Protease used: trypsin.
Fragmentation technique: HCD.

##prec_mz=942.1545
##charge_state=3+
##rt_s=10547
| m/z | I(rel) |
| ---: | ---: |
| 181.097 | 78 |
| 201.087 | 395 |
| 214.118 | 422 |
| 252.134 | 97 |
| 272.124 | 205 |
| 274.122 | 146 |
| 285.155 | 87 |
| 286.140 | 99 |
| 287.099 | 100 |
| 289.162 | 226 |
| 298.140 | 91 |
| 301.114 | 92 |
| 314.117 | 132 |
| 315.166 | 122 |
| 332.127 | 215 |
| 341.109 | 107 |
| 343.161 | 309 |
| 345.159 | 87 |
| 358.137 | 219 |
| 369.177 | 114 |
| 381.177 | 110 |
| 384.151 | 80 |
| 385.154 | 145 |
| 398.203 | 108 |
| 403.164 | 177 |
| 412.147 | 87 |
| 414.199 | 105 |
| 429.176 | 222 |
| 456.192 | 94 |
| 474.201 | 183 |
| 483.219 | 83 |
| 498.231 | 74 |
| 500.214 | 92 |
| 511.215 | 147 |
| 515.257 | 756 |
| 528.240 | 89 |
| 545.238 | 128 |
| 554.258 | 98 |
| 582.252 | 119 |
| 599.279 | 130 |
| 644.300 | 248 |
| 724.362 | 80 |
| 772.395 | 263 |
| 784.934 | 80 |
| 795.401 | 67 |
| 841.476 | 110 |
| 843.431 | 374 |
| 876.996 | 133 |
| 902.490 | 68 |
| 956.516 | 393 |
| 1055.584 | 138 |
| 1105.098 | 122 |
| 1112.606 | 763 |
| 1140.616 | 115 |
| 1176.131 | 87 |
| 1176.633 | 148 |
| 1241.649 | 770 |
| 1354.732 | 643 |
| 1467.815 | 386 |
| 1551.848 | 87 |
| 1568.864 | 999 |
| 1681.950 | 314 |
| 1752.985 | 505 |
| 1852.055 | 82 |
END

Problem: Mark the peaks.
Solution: 289.162 = y2 +NR | 515.257 = y4 +PE | 644.300 = y5 +E | 772.395 = y6 +K | 843.431 = y7 +A | 956.516 = y8 +L | 1055.584 = y9 +V | 1112.606 = y10 +G | 1241.649 = y11 +E | 1354.732 = y12 +L | 1467.815 = y13 +L | 1568.864 = y14 +T | 784.934 = y14^2 | 1681.950 = y15 +I | 841.476 = y15^2 | 1752.985 = y16 +A | 876.996 = y16^2 | 1852.055 = y17 +V | 1105.098 = y21^2 | 1140.616 = y22^2 +A | 1176.131 = y23^2 +A | 214.118 = b3 +AAA | 343.161 = b4 +E | 474.201 = b5 +M | 545.238 = b6 +A | 498.231 = y4-17 | 1551.848 = y14-17 | 456.192 = b5-18 | 315.166 = a4 | 201.087 = internal AE | 272.124 = internal AAE | 274.122 = internal MAA | 286.140 = internal DAV | 287.099 = internal GND | 301.114 = internal NDA | 314.117 = internal AEM-18 | 332.127 = internal AEM | 358.137 = internal AGND | 403.164 = internal AAEM | 1176.633 = y23^2 iso1

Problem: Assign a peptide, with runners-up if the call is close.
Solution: AAAEMAAGNDAVAITLLEGVLAKEPENR 99%

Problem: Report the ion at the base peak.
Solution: m/z 1568.864 is identified as y14, representing the last 14 residues (TLLEGVLAKEPENR), charge 1+.